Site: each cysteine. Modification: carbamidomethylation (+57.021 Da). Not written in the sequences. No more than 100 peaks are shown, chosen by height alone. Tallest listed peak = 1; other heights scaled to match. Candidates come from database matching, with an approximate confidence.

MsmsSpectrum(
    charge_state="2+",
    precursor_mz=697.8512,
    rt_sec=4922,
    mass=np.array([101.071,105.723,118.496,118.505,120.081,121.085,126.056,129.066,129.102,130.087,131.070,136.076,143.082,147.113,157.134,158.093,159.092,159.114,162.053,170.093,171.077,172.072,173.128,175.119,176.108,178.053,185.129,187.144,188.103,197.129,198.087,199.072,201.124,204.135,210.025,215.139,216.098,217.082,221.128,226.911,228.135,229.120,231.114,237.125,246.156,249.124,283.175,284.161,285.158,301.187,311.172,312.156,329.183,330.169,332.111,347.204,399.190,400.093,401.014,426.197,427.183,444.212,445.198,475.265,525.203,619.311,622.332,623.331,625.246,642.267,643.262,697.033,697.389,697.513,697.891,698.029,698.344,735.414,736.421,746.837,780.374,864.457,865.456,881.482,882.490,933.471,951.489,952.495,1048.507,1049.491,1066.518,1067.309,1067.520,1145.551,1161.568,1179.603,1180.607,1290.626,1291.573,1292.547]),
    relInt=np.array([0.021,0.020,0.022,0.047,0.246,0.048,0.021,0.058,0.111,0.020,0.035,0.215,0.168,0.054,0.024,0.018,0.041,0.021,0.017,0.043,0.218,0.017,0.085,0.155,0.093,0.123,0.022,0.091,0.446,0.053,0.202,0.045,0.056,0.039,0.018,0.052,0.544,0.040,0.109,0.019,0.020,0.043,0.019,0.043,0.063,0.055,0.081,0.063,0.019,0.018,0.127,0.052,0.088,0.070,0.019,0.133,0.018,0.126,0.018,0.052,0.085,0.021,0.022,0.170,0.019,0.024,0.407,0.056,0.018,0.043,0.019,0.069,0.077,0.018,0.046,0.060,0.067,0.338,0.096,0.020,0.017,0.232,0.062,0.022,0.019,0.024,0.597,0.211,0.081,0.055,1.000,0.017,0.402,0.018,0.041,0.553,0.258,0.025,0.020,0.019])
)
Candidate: NTLDSELFQTAR, secure
Modifications: none
Chemical formula: C59H95N17O22
Monoisotopic mass: 1393.6838 Da
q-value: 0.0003
Residues the ladder does not order: N1-T2
Interpreted peaks: 101.071 -> imm. Q, 120.081 -> imm. F, 121.085 -> imm. F 13C, 158.093 -> y1-NH3, 175.119 -> y1, 187.144 -> internal TL-CO, 188.103 -> a2, 197.129 -> internal TL-H2O, 198.087 -> b2-H2O, 199.072 -> b2-NH3, 201.124 -> internal LD-CO, 215.139 -> internal TL, 216.098 -> b2, 217.082 -> internal SE, 229.120 -> internal LD, 246.156 -> y2, 301.187 -> a3, 311.172 -> b3-H2O, 312.156 -> b3-NH3, 329.183 -> b3, 330.169 -> internal TLD, 332.111 -> internal DSE, 347.204 -> y3, 426.197 -> b4-H2O, 427.183 -> b4-NH3, 444.212 -> b4, 475.265 -> y4, 622.332 -> y5, 623.331 -> y5 13C, 735.414 -> y6, 736.421 -> y6 13C, 864.457 -> y7, 865.456 -> y7 13C, 951.489 -> y8, 952.495 -> y8 13C, 1049.491 -> y9-NH3, 1066.518 -> y9, 1067.520 -> y9 13C, 1179.603 -> y10, 1180.607 -> y10 13C

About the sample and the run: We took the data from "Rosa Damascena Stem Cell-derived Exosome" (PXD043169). Taxonomy: Rosa x damascena. Sample conditions: material: stem cell-derived exosome; extract: SDS-PAGE in-gel tryptic digest. The protease used was trypsin. For these measurements the instrument was Q Exactive.